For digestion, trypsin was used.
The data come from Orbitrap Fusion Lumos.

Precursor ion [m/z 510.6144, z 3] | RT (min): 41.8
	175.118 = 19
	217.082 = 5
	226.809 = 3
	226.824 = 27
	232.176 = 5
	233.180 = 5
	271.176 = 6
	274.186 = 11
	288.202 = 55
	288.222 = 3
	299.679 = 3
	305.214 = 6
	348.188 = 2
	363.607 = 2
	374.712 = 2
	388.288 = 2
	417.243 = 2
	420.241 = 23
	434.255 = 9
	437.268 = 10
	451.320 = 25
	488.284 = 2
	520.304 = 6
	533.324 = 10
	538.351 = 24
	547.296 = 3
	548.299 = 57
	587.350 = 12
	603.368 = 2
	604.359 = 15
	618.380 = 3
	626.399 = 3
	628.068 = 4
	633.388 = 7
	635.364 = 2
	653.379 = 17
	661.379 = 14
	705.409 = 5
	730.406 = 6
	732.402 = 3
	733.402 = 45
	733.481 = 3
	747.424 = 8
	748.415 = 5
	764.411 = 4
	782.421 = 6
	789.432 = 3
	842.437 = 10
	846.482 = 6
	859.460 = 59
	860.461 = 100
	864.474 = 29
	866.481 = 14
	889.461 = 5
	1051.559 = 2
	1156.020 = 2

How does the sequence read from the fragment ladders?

The precursor at m/z 510.6144, charge 3+, has a neutral mass of 1528.821 Da.

y ions: C-terminus first, starting mass water plus a proton (19.018):
y1 451.320: +432.302 = K(+304.21)
y2 538.351: +87.031 = S
y3 653.379: +115.028 = D
y4 782.421: +129.042 = E
Step from the last y ion to MH+: 747.41 = a gap of unknown composition

b ladder, read from the N-terminal end, beginning with a proton (1.007):
b1 420.241: +419.234 = D with the terminal +304.21
b2 548.299: +128.058 = Q
b3 661.379: +113.080 = L/I
b4 748.415: +87.036 = S

For the matched peptide, (tmtpro)-DQLSEDSK(tmtpro), the calculated mass is 1528.823 Da. These steps cannot tell L from I.

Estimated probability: 0.99
Peak annotations: {"305.21": "tag ion", "420.24": "b1", "451.32": "y1", "520.30": "a2", "538.35": "y2", "548.30": "b2", "633.39": "a3", "635.36": "y3-H2O", "653.38": "y3", "661.38": "b3", "730.41": "b4-H2O", "748.42": "b4", "764.41": "y4-H2O", "782.42": "y4"}